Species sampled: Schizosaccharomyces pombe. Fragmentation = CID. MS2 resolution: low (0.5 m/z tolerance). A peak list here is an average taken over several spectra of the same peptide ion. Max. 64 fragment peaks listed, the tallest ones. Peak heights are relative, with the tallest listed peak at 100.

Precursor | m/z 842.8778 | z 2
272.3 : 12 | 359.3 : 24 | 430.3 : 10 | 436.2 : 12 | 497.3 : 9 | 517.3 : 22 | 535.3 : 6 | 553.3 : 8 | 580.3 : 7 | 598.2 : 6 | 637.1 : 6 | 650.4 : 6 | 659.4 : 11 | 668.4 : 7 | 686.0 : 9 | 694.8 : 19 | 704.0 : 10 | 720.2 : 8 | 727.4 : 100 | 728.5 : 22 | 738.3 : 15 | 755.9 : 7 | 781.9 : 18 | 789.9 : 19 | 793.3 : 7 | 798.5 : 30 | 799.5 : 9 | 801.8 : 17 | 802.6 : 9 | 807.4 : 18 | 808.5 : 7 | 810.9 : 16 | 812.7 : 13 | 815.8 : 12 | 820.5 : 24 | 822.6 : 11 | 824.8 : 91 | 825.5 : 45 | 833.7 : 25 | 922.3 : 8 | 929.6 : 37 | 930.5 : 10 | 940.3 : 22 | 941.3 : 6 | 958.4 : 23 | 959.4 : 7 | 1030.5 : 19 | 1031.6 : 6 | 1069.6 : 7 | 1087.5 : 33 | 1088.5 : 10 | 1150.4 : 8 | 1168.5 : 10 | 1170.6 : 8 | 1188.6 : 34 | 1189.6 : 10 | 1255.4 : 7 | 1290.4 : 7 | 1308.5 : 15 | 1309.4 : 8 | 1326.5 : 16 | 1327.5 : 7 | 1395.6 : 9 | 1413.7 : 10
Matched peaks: 272.3 = y2, 359.3 = y3, 430.3 = y4, 517.3 = y5, 727.4 = y7, 929.6 = y9, 1030.5 = y10, 1087.5 = y11, 1188.6 = y12, 668.4 = y13(2+), 704.0 = y14(2+), 497.3 = b4, 598.2 = b5, 958.4 = b9, 1168.5 = b11, 1255.4 = b12, 1326.5 = b13, 1413.7 = b14, 1069.6 = y11-H2O, 535.3 = y11-H2O(2+), 1170.6 = y12-H2O, 580.3 = b5-H2O, 637.1 = b6-H2O, 738.3 = b7-H2O, 940.3 = b9-H2O, 1150.4 = b11-H2O, 1308.5 = b13-H2O, 1395.6 = b14-H2O, 833.7 = precursor-H2O(2+), 728.5 = y7+i, 930.5 = y9+i, 941.3 = b9-H2O+i, 959.4 = b9+i, 1031.6 = y10+i, 1088.5 = y11+i, 1189.6 = y12+i, 1309.4 = b13-H2O+i, 1327.5 = b13+i
Top candidate: YDAM[+15.9949]TGTSDPLSASPR
Posterior probability: 99%
PTMs: oxidation on M4 | Backbone bonds with an ion: 11 of 15 | Species: Schizosaccharomyces pombe | Order taken from the database: Y1-D2, S8-D9, P10-L11, P15-R16